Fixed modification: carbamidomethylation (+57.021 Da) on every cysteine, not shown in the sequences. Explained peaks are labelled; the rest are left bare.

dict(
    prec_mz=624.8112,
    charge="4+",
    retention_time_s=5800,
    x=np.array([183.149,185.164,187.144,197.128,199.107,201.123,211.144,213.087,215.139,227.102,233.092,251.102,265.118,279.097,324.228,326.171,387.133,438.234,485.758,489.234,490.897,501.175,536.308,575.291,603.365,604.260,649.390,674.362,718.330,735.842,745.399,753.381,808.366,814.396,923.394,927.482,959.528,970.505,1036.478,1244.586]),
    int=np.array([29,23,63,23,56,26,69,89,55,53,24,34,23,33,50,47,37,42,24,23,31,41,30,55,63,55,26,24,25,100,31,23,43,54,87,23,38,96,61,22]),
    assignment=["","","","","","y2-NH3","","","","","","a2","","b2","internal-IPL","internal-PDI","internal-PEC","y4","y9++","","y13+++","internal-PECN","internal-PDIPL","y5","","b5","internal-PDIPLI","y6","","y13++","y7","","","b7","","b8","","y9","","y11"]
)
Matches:
* YDPDIPLIVPECNPQAVHGYAK, probability 99%
Elemental formula: C113H170N28O34S
Precursor error: +0.1 ppm
Intensity explained: 50%
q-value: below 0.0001
Protein match: Aspartate-semialdehyde dehydrogenase (asd, Q5LM52)
Position in protein: 100-121
Neutral mass: 2495.216 Da
Residues whose order the peaks leave open: Y1-D2, P3-I5, P6-L7, P10-E11, C12-N13, P14-Q15, G19-K22

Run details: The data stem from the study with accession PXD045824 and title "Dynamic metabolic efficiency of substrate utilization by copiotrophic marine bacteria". The study covers Alteromonas macleodii and Ruegeria pomeroyi DSS-3. Recorded for this sample: strain: DSS-3; material: cells; medium: glucose + acetate. Protein cleavage by trypsin. Acquisition instrument: Orbitrap Fusion.